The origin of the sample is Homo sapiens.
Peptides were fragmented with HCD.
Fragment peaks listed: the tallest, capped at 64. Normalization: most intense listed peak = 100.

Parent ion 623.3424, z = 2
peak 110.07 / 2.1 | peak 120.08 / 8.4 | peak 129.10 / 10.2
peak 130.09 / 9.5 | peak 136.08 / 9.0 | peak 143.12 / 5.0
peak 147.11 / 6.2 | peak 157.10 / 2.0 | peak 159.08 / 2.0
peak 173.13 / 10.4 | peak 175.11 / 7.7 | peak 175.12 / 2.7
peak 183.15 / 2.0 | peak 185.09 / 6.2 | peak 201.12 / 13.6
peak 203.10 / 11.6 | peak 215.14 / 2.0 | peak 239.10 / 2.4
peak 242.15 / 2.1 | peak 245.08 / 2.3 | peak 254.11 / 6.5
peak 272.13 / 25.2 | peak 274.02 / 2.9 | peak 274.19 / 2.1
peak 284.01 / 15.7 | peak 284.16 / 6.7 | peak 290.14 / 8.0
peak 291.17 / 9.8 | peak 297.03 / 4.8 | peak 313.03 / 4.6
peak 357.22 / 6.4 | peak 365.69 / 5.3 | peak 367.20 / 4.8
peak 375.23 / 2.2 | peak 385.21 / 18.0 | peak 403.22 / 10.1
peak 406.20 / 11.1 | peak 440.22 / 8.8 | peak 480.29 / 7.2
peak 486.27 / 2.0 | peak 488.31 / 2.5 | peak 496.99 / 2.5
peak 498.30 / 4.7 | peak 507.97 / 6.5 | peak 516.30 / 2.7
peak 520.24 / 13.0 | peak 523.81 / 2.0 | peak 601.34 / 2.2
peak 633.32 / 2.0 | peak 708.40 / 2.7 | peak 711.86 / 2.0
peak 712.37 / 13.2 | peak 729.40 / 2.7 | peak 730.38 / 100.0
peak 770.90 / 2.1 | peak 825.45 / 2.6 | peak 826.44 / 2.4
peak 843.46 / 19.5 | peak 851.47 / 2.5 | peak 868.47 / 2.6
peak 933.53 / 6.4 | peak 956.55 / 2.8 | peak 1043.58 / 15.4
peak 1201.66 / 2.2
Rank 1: TTSLLPINN[Deamidated]GSK (0.99)
Monoisotopic mass: 1244.6612 Da
Mass error: +7.2 ppm
Explained intensity: 71%
Protein: Sorting nexin-1 (SNX1, Q13596)
Organism: Homo sapiens
Neutral mass: 1244.670 Da
Order not shown by the fragments: G10-S11
Annotation: y1-H2O at 129.10, y1-NH3 at 130.09, y1 at 147.11, internal SL-CO at 173.13, a2 at 175.11, b2-H2O at 185.09, internal SL at 201.12, b2 at 203.10, b3-H2O at 272.13, b3 at 290.14, y3 at 291.17, y7²⁺ at 365.69, a4 at 375.23, b4-H2O at 385.21, b4 at 403.22, y4 at 406.20, internal PINN[Deamidated] at 440.22, a5 at 488.31, b5-H2O at 498.30, b5 at 516.30, y5 at 520.24, y6 at 633.32, y7-H2O at 712.37, y7 at 730.38, y8-H2O at 825.45, y8-NH3 at 826.44, y8 at 843.46, y9 at 956.55, y10 at 1043.58